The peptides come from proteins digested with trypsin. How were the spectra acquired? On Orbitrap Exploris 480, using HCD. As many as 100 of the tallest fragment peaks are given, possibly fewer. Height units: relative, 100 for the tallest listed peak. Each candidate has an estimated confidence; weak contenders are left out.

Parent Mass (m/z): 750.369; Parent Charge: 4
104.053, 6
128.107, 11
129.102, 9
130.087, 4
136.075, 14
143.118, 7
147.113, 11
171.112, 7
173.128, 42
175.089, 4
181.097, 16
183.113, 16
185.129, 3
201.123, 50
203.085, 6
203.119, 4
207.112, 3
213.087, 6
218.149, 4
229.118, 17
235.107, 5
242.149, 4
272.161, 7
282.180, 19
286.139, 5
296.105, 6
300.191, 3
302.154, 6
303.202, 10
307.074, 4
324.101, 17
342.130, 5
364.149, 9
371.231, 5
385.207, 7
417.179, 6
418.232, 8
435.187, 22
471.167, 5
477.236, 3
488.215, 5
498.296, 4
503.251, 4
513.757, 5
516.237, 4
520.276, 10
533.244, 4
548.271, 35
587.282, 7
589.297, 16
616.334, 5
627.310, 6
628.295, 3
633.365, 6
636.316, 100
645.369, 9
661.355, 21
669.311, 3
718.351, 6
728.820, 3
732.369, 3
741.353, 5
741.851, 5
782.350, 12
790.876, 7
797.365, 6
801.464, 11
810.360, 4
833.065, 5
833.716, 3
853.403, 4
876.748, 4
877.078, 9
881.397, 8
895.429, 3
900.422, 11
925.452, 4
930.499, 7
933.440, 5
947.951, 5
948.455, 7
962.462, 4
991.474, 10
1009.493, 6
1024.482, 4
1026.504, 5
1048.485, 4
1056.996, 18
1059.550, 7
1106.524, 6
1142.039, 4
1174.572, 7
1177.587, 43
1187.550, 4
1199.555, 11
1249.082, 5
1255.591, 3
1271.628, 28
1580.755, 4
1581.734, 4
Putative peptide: VTVAMVDAVMSGKEPEVNDTKTYDN(deam)GVK
Confidence in the match: 0.98
Intensity explained: 59%; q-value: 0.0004; Neutral mass: 2997.447 Da; Order not fixed by the main ion series: V1-T2, G12-E14, P15-V17, N18-D19, T22-D24, G26-V27
Assigned peaks: 104.053 = imm(M); 129.102 = y1-H2O; 130.087 = y1-NH3; 136.075 = imm(Y); 143.118 = int(VA-CO); 147.113 = y1; 171.112 = int(VA); 173.128 = a2; 175.089 = int(AM-CO); 183.113 = b2-H2O; 201.123 = b2; 203.085 = int(AM); 229.118 = int(EV); 272.161 = int(TVA); 282.180 = b3-H2O; 286.139 = int(VDA); 300.191 = b3; 302.154 = int(VAM); 303.202 = y3; 371.231 = b4; 385.207 = int(VDAV); 417.179 = int(AMVD); 418.232 = y4; 513.757 = y9++; 516.237 = y5-NH3; 628.295 = y11++; 636.316 = b13-H2O++; 669.311 = y12-NH3++; 782.350 = y14-NH3++; 790.876 = y14++; 797.365 = y7; 833.065 = y23+++; 876.748 = y24+++; 877.078 = y24+++ M+1; 900.422 = y25+++; 925.452 = y8; 933.440 = y26+++; 947.951 = y17++; 948.455 = y17++ M+1; 991.474 = y18++; 1009.493 = y9-NH3; 1026.504 = y9; 1048.485 = y19-NH3++; 1056.996 = y19++; 1106.524 = y20++; 1142.039 = y21++; 1199.555 = y22++; 1249.082 = y23++; 1255.591 = y11; 1271.628 = b13-H2O; 1580.755 = y14